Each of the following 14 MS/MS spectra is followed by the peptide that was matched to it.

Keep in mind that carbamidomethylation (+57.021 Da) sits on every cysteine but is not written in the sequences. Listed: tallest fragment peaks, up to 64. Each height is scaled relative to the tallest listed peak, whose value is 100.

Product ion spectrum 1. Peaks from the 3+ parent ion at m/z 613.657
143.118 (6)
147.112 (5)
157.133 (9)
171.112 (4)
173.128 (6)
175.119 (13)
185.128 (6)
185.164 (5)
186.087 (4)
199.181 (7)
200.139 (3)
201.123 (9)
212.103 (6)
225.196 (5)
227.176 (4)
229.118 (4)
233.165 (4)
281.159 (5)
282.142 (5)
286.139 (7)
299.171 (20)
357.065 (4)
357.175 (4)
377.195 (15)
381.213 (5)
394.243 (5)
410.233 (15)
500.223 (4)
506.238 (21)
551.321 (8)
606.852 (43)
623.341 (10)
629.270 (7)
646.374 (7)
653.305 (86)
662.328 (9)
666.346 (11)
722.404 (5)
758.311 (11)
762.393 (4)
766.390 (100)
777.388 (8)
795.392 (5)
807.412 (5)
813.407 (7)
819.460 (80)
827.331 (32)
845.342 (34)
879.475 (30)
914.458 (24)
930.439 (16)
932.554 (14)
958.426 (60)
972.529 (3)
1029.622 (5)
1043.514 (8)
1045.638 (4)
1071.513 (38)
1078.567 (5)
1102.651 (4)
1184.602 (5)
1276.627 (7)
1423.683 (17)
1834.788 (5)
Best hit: ALVEGVDQLFTDYQIK
Match probability: 90%
Matched intensity: 7%; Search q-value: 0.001; Protein's organism: Homo sapiens
Ions assigned:
914.458 y7
666.346 y5
157.133 a2
551.321 y4
185.128 b2
147.112 y1
795.392 b8-NH3

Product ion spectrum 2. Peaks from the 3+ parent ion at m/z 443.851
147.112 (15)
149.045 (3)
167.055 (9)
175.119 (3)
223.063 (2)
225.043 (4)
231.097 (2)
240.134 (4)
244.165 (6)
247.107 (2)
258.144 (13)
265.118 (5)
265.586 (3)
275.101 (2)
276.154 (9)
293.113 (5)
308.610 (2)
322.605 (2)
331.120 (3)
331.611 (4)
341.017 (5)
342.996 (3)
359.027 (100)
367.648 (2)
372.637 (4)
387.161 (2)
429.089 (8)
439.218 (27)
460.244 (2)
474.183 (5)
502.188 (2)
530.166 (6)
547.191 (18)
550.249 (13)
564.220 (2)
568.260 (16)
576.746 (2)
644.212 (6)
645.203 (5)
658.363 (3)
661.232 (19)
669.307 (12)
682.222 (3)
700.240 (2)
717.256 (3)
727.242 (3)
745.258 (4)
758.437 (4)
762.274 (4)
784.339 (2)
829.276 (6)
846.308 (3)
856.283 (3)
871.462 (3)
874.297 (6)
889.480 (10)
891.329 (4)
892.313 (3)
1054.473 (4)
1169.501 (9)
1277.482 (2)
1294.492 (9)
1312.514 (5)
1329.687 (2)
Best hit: CDRDNTEYEK
Match probability: 99%
Matched intensity: 47%; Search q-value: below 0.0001; Protein's organism: Homo sapiens
Ions assigned:
439.218 y3
661.232 b5
547.191 b4
568.260 y4
147.112 y1
550.249 y4-H2O
258.144 y2-H2O
669.307 y5
1169.501 y9
276.154 y2
530.166 b4-NH3
874.297 b7-NH3
644.212 b5-NH3
293.113 EY internal
265.118 EY-CO internal
762.274 b6
745.258 b6-NH3
1054.473 y8
372.637 b6-H2O^2
891.329 b7
265.586 b4-NH3^2
331.120 b5^2
576.746 y9-NH3^2
231.097 TE internal
387.161 DRD internal
322.605 b5-NH3^2
275.101 EY-H2O internal

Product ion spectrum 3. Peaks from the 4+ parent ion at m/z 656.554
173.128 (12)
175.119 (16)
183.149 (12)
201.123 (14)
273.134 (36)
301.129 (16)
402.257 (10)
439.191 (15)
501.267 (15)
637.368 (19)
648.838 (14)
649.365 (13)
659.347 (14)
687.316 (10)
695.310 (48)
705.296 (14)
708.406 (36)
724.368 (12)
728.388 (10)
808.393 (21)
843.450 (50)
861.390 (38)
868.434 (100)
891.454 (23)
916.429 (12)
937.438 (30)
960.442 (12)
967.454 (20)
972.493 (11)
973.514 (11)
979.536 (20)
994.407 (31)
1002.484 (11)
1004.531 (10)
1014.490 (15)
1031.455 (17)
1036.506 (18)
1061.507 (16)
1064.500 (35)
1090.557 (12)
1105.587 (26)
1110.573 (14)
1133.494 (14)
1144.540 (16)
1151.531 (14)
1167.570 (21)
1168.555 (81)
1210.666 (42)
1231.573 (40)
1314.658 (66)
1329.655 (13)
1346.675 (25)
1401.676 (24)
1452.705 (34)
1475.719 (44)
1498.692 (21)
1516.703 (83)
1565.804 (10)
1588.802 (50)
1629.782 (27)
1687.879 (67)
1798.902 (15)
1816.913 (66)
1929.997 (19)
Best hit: FKCPECTAIDGLSLDQTHM(ox)VER
Match probability: 90%
Matched intensity: 23%; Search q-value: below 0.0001; Protein's organism: Homo sapiens
Ions assigned:
1516.703 y13
1231.573 y10
1452.705 y13-CH4SO
994.407 b8
1629.782 y14
1401.676 y12
1167.570 y10-CH4SO
1498.692 y13-H2O
967.454 y8-CH4SO
1031.455 y8
175.119 y1
1144.540 y9
724.368 y6-CH4SO
916.429 y7
687.316 y5

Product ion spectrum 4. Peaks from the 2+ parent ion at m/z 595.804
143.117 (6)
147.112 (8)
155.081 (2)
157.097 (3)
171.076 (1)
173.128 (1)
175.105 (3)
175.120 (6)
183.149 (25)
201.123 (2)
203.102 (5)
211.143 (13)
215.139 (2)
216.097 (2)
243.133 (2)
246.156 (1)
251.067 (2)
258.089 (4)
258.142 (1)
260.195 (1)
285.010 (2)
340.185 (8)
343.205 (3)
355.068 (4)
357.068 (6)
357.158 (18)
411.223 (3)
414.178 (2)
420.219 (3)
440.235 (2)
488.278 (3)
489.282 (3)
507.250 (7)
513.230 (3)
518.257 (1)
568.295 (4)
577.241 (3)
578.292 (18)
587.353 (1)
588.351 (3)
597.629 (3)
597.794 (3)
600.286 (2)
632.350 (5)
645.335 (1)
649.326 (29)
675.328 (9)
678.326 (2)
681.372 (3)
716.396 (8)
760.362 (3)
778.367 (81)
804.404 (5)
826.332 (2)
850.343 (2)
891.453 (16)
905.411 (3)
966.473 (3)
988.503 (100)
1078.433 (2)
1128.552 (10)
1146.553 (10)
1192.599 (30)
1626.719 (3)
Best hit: TTPIEAASSGTR
Match probability: 99%
Matched intensity: 62%; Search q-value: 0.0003; Protein's organism: Homo sapiens
Ions assigned:
988.503 y10
778.367 y8
649.326 y7
183.149 PI-CO internal
578.292 y6
891.453 y9
211.143 PI internal
340.185 PIE internal
507.250 y5
175.120 y1
203.102 b2
760.362 y8-H2O
175.105 a2
411.223 PIEA internal
420.219 y4
215.139 IE-CO internal
243.133 IE internal

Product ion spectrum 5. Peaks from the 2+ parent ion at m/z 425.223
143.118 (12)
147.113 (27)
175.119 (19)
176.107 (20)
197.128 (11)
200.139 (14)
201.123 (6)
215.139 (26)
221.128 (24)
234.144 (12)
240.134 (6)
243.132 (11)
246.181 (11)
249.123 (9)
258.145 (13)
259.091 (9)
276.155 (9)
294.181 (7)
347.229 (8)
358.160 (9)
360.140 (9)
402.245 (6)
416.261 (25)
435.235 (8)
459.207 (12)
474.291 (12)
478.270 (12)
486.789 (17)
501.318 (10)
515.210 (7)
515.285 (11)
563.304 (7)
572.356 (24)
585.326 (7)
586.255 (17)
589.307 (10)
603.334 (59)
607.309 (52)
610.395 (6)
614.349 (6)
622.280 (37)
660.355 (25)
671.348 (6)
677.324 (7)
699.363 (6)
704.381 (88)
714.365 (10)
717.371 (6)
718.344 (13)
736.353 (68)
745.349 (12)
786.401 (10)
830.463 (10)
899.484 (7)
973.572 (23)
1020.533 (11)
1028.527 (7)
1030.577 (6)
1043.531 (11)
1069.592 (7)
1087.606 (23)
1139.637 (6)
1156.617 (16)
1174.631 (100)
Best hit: IEEMLSK
Match probability: 99%
Matched intensity: 22%; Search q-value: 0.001; Protein's organism: Homo sapiens
Ions assigned:
736.353 y6
607.309 y5
147.113 y1
215.139 a2
718.344 y6-H2O
234.144 y2
478.270 y4
243.132 b2
589.307 y5-H2O
347.229 y3

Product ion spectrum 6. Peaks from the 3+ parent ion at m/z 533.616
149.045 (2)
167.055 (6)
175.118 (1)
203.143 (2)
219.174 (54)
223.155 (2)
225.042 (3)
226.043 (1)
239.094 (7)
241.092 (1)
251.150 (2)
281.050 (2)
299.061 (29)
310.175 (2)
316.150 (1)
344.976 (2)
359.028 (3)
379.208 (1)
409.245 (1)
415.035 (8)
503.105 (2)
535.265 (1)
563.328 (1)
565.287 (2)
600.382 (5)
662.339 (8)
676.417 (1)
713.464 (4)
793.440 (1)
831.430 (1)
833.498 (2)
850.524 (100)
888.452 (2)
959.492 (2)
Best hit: (ac)-ALTVDVAGPAPWGFR
Match probability: 90%
Matched intensity: 6%; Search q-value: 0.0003; Protein's organism: Homo sapiens
Ions assigned:
662.339 y5
310.175 b3-H2O
565.287 y4
175.118 y1
379.208 y3
409.245 b4-H2O

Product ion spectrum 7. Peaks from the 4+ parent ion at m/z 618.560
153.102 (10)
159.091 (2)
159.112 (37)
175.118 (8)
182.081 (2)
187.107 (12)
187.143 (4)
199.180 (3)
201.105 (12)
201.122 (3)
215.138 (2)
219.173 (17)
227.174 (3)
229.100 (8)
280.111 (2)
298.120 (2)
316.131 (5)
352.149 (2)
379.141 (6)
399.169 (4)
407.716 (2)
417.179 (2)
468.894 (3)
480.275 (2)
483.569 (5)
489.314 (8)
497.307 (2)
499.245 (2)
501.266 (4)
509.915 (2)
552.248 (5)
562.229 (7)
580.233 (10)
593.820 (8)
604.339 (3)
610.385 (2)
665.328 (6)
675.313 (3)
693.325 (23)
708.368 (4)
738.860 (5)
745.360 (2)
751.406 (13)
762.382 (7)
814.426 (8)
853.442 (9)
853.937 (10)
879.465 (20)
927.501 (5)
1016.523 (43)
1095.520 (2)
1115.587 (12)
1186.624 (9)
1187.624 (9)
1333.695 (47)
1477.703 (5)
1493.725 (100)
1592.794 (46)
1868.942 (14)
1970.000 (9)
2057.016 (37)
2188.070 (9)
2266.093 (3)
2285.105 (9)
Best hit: SVPMSTYLVCFAVHQFDSVKR
Match probability: 99%
Matched intensity: 80%; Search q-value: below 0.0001; Protein's organism: Homo sapiens
Ions assigned:
1493.725 y12
1333.695 y11
1592.794 y13
1016.523 y8
159.112 a2
2057.016 y17
693.325 PMSTYL internal
879.465 y7
1868.942 y15
751.406 y6
1115.587 y9
187.107 b2
201.105 PM-CO internal
853.937 y14^2 iso1
2188.070 y18
2285.105 y19
1187.624 y10 iso1
1970.000 y16
1186.624 y10
853.442 y14^2
489.314 y4
175.118 y1
593.820 y10^2
229.100 PM internal
762.382 y19^3
379.141 CFA internal
316.131 PMS internal
738.860 y12-NH3^2
604.339 y5
298.120 PMS-H2O internal
352.149 STY internal
417.179 PMST internal

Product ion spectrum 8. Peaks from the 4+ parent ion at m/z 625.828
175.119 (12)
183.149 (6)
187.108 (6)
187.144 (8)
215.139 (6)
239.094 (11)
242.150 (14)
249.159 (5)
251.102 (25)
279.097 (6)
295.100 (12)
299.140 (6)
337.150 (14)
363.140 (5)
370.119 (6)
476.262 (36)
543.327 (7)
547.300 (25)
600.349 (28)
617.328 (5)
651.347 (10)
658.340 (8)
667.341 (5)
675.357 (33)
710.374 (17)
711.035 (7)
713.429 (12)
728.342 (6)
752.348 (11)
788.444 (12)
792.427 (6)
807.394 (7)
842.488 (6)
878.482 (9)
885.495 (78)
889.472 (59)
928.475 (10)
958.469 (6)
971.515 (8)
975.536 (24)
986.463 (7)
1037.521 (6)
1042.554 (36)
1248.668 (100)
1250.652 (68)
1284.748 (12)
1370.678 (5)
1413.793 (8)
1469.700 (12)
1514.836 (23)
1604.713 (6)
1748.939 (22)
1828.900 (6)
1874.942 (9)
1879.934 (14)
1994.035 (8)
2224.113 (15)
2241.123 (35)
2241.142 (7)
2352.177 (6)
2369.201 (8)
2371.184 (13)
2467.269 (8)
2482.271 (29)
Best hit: LQQHNMPHTELGTKPLQAPGFR
Match probability: 99%
Matched intensity: 39%; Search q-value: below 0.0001; Protein's organism: Homo sapiens
Ions assigned:
885.495 y8
1250.652 precursor^2
476.262 y4
675.357 y6
547.300 y5
1514.836 y14
1748.939 y16
242.150 b2
788.444 y7
175.119 y1
1284.748 y12
1469.700 b13-H2O
752.348 b6
1413.793 y13
2369.201 y21-H2O
1994.035 y18
2241.142 y20-H2O
711.035 y19^3
986.463 b8
958.469 a8

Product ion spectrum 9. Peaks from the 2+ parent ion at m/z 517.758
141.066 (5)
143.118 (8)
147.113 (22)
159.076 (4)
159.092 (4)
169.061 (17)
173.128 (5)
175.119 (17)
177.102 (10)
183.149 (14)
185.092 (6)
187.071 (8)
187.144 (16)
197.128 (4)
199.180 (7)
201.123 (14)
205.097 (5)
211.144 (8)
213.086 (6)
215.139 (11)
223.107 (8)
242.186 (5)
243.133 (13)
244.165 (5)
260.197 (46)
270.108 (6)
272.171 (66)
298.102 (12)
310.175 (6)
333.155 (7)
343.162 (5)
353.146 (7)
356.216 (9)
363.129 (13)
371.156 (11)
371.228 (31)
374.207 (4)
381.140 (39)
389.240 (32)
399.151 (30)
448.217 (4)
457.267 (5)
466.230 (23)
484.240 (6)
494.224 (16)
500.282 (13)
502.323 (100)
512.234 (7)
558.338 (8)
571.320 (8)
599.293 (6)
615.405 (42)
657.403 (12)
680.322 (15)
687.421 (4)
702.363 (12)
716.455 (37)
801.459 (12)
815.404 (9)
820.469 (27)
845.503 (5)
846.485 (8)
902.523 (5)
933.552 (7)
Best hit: GFQMLADPR
Match probability: 90%
Matched intensity: 13%; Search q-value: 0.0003; Protein's organism: Homo sapiens
Ions assigned:
272.171 y2
175.119 y1
702.363 y6
177.102 a2
571.320 y5
333.155 b3
205.097 b2

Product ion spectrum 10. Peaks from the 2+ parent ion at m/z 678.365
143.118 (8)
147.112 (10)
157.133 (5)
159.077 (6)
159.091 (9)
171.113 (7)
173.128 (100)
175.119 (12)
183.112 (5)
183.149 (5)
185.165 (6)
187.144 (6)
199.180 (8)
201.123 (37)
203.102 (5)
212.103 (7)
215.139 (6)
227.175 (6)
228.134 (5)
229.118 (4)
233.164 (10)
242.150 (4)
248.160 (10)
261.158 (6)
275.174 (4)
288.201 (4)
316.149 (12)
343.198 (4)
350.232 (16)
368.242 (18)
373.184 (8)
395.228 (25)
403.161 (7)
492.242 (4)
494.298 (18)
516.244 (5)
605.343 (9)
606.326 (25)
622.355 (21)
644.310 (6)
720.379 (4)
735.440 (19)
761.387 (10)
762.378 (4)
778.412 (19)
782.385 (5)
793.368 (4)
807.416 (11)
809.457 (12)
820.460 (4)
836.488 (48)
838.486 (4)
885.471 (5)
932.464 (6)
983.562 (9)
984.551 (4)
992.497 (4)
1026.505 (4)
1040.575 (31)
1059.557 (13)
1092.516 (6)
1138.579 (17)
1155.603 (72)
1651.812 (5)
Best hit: SLDGFTIQVFTK
Match probability: 99%
Matched intensity: 58%; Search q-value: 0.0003; Protein's organism: Homo sapiens
Ions assigned:
173.128 a2
1155.603 y10
836.488 y7
201.123 b2
1040.575 y9
395.228 y3
622.355 y5
735.440 y6
494.298 y4
1138.579 y10-NH3
316.149 b3
248.160 y2
147.112 y1
983.562 y8
215.139 TI internal
187.144 TI-CO internal
183.112 b2-H2O
228.134 QV internal
343.198 TIQ internal
242.150 IQ internal
229.118 LD internal

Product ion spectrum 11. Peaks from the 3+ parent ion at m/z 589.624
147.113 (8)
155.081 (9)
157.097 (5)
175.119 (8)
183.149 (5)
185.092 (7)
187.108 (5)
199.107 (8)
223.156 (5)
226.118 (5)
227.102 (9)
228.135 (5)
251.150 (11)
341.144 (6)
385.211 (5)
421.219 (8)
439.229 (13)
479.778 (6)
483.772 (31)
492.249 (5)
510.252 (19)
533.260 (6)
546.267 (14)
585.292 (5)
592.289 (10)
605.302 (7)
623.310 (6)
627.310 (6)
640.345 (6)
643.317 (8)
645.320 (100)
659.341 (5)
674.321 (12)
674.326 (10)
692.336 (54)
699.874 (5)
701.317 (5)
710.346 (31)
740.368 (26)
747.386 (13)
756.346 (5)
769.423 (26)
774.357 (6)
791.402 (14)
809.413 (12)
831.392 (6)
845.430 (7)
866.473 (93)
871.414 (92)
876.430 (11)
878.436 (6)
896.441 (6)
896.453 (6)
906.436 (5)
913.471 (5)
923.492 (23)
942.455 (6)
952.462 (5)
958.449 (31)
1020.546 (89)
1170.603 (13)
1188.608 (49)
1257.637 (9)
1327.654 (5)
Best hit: HLSTPSSVSPEPQDSAK
Match probability: 99%
Matched intensity: 46%; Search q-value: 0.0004; Protein's organism: Homo sapiens
Ions assigned:
645.320 y6
871.414 y8
692.336 b7-H2O
710.346 b7
958.449 y9
791.402 b8-H2O
439.229 b4
809.413 b8
251.150 b2
674.326 b13^2
227.102 PE internal
147.113 y1
199.107 TP internal
421.219 b4-H2O
185.092 PS internal
605.302 b6-H2O
623.310 b6
896.453 b9
627.310 y6-H2O
878.436 b9-H2O
774.357 y7
341.144 PQD internal
157.097 PS-CO internal
226.118 PQ internal
756.346 y7-H2O
223.156 a2
187.108 SV internal

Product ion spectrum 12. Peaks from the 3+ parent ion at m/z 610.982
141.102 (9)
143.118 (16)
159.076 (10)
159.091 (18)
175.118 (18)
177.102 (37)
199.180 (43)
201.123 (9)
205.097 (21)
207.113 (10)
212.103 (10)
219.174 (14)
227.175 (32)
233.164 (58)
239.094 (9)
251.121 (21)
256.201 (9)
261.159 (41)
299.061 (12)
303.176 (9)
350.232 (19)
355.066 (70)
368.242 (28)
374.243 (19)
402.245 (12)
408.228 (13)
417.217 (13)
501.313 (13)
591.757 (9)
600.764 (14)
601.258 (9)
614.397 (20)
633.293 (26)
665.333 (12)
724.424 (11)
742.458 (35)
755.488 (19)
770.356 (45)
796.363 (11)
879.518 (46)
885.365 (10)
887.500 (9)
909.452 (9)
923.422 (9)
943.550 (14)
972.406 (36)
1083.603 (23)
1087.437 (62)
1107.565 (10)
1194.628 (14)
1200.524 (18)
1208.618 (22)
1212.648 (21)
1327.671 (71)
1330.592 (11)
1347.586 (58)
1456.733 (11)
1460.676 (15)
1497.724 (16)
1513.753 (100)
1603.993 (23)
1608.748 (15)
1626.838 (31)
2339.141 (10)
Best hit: GFLWDEGFHQLVVQR
Match probability: 99%
Matched intensity: 34%; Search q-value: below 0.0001; Protein's organism: Homo sapiens
Ions assigned:
1513.753 y12
1327.671 y11
879.518 y7
177.102 a2
742.458 y6
1626.838 y13
1083.603 y9
1212.648 y10
205.097 b2
614.397 y5
159.091 immonium W
175.118 y1
1194.628 y10-H2O
600.764 b10-NH3^2
501.313 y4
402.245 y3
303.176 y2

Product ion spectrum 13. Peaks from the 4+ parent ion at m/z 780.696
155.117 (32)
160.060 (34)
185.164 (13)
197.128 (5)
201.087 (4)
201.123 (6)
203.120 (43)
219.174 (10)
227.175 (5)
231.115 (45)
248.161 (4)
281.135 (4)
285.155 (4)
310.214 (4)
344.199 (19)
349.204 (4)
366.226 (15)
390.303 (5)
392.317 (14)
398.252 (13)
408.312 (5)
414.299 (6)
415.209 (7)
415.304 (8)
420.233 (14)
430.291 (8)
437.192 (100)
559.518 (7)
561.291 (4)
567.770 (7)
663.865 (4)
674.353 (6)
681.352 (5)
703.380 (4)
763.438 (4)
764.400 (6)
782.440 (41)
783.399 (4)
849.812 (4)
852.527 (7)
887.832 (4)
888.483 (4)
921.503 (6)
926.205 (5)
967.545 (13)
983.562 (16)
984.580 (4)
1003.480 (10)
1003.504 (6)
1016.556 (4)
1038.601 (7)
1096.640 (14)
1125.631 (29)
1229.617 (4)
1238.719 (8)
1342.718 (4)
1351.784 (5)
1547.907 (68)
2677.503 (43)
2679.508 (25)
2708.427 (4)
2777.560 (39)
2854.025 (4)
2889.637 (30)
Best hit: VMLVNSMNTVKELLPVLISAMKIFVTTK
Match probability: 90%
Matched intensity: 35%; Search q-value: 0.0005; Protein's organism: Homo sapiens
Ions assigned:
1547.907 y14
231.115 b2
203.120 a2
2677.503 y24
2889.637 y26
1125.631 y10
344.199 b3
1238.719 y11
1038.601 y9
1351.784 y12
926.205 y25^3
310.214 LPV internal
248.161 y2
349.204 y3

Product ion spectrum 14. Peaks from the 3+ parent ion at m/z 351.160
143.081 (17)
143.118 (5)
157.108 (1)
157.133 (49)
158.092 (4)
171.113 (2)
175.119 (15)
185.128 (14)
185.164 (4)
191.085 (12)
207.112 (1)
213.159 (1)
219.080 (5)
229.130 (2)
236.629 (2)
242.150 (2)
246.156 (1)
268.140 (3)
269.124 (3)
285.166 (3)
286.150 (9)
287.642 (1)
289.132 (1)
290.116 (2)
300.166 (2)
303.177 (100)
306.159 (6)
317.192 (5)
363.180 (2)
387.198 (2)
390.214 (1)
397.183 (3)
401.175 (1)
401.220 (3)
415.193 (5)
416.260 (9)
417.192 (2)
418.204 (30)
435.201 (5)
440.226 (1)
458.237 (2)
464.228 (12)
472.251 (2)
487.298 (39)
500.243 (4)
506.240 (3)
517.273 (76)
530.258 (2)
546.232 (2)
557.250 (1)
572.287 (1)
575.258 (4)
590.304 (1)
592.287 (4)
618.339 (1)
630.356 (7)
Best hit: EREMAEMR
Match probability: 90%
Matched intensity: 12%; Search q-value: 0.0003; Protein's organism: Homo sapiens
Ions assigned:
175.119 y1
286.150 b2
306.159 y2
435.201 y3
415.193 b3
158.092 y1-NH3
506.240 y4
397.183 b3-H2O
269.124 b2-NH3
268.140 b2-H2O
417.192 y3-H2O
546.232 b4
387.198 a3
289.132 y2-NH3
157.108 y1-H2O

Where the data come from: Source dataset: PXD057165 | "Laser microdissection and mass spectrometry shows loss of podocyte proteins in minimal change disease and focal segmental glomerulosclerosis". Organism of origin: Homo sapiens. Digestion: trypsin. Source instrument: Q Exactive.